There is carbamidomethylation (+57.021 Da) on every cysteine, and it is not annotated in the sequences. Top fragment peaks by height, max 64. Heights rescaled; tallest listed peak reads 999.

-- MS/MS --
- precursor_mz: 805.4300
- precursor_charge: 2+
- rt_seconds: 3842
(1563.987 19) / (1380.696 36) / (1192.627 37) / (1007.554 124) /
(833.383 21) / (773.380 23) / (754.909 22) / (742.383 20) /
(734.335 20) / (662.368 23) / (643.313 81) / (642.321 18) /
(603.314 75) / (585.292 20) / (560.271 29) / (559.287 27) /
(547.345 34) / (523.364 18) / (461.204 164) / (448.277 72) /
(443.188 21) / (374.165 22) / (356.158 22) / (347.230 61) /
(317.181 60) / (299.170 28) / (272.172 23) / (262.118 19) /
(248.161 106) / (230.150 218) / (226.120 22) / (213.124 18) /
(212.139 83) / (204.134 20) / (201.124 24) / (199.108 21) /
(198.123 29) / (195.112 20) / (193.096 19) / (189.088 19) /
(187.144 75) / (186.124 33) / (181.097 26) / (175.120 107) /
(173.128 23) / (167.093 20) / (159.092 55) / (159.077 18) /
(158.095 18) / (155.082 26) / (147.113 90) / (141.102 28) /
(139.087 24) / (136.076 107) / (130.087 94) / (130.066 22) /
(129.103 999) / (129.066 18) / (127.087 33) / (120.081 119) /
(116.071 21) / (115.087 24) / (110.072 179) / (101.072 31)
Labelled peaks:
147.113,y1+
248.161,y2+
347.230,y3+
448.277,y4+
547.345,y5+
662.368,y6+
1007.554,y9+
1192.627,y12+
1380.696,y14+
754.909,y15++
230.150,b2+
317.181,b3+
603.314,b7+
129.103,y1-H2O+
130.087,y1-NH3+
559.287,y11-H2O++
212.139,b2-H2O+
213.124,b2-NH3+
299.170,b3-H2O+
585.292,b7-H2O+
226.120,int(GAP)
461.204,int(PTFN[+0.9840])
560.271,int(PTFN[+0.9840]V)
120.081,Imm-F
Candidates, best first: {"TKSTGGAPTFN[+0.9840]VTVTK": 0.90}
Molecular formula: C70H116N18O25
Precursor error: +5.9 ppm
Matched intensity: 65%
Bonds covered: 11 of 15

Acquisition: Species: Homo sapiens. Sample conditions: material: peripheral blood mononuclear cells; treatment: inflammatory stimulation; extract: cytoplasmic protein fraction; method: Q Exactive, shotgun LC-MS/MS. For digestion, trypsin was used. Spectra were acquired by HCD fragmentation.